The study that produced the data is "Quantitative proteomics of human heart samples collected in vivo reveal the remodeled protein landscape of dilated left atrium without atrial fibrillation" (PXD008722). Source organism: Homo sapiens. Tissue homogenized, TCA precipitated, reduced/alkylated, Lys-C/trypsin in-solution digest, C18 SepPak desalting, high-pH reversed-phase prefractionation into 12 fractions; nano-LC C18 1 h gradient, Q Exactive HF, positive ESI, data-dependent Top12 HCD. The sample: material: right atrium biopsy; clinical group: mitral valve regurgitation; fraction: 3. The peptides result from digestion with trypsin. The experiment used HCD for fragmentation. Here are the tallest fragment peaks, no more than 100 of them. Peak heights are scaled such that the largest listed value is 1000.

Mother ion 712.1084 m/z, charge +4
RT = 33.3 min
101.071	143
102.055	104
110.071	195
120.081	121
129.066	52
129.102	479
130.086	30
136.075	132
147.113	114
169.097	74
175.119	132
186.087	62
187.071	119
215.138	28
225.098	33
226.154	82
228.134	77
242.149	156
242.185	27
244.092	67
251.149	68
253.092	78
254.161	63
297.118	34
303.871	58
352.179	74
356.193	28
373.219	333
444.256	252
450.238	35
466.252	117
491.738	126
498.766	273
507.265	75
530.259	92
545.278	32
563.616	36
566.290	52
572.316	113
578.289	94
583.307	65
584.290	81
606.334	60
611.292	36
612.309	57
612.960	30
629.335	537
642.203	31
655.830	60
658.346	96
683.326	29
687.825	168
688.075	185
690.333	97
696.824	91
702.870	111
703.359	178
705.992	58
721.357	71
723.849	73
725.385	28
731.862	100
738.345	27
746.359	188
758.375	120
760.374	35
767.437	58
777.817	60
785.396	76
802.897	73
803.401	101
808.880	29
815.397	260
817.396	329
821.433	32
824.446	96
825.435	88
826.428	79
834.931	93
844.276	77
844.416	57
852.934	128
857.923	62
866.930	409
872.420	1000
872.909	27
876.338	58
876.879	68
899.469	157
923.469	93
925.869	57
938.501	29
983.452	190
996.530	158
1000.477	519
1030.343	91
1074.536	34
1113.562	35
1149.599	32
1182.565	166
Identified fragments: 175.119 is y1 +R, 373.219 is y3 +PT, 444.256 is y4 +A, 572.316 is y5 +Q, 629.335 is y6 +G, 758.375 is y7 +E, 815.397 is y8 +G, 872.420 is y9 +G, 1000.477 is y10 +Q, 1113.562 is y11 +L, 129.066 is b2 +AG, 242.149 is b3 +I, 725.385 is b7, 824.446 is b8 +V, 658.346 is b12^2, 731.862 is b13^2 +M(+15.99), 760.374 is b14^2 +G, 817.396 is b15^2 +N, 866.930 is b16^2 +V, 578.289 is b16^3, 923.469 is b17^2 +L, 356.193 is y3-NH3, 612.309 is y6-NH3, 983.452 is y10-NH3, 491.738 is y10-H2O^2, 808.880 is b15-NH3^2, 857.923 is b16-H2O^2, 101.071 is a2, 169.097 is internal-AP, 186.087 is internal-QG, 187.071 is internal-GE, 226.154 is internal-PK, 244.092 is internal-GGE, 583.307 is internal-PKEEV, 102.055 is E immonium, 136.075 is Y immonium
Peptide matches:
#1 AGIPKEEVKEAYM(+15.99)GNVLQGGEGQAPTR - 0.99
Mass error: -1.1 ppm | Bonds covered: 18 of 26 | Protein match: Acetyl-CoA acetyltransferase, mitochondrial (ACAT1, P24752) | Residues: 79-105 | Precursor neutral mass: 2844.404 Da | Order taken from the database: A1-G2, P4-E7, K9-Y12, P25-T26